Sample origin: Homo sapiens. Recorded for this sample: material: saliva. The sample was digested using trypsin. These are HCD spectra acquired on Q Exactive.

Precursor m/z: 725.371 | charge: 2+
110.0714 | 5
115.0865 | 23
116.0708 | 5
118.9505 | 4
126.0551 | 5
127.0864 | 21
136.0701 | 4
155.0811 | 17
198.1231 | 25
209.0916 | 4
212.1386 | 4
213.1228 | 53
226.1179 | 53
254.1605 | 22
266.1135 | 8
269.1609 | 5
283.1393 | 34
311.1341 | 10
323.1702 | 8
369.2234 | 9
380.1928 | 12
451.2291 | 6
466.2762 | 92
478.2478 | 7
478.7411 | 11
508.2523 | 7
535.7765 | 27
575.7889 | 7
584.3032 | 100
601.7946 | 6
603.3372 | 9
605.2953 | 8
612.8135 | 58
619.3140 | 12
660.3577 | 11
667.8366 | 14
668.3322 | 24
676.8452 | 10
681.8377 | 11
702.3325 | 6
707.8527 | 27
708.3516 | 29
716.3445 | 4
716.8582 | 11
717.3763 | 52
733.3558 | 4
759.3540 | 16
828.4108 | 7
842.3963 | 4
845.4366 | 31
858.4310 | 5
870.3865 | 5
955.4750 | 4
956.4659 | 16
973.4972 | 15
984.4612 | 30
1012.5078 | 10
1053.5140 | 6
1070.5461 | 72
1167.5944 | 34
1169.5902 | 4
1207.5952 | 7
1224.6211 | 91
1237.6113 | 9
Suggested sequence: unidentified